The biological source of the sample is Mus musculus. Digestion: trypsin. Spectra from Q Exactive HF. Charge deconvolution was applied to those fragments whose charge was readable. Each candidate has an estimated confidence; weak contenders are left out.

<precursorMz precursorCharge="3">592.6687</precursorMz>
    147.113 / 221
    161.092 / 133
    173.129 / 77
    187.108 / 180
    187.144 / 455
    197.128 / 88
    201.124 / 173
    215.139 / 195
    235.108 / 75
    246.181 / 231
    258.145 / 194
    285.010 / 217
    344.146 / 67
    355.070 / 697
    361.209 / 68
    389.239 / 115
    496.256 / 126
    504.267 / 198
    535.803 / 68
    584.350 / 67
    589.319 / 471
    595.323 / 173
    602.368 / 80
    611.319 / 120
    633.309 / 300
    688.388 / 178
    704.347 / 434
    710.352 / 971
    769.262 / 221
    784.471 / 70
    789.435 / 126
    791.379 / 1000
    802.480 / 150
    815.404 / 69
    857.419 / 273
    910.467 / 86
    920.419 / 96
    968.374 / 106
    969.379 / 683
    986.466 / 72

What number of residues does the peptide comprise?
Length: 17 residues.

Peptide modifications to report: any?
No, none to report.

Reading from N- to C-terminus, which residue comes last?
Lysine, written K.

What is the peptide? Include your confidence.
KIFVGGLSANTVVEDVK, probability 0.99

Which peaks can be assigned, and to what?
147.113 y1
246.181 y2
361.209 y3
589.319 y5
688.388 y6
789.435 y7
602.368 b6
802.480 b8
584.350 b6-H2O
784.471 b8-H2O
535.803 b11-H2O++

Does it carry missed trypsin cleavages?
Yes, 1; the enzyme did not cut after K1.

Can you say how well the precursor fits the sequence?
Using the theoretical m/z of 592.6682, one obtains an error of +0.8 ppm.

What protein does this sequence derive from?
RNA-binding protein Musashi homolog 2 (Msi2, Q920Q6), residues 111 to 127; it is shared, with other genes numbering 1.

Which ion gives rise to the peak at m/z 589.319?
m/z 589.319 corresponds to y5, i.e. the last 5 residues (VEDVK), charge 1+.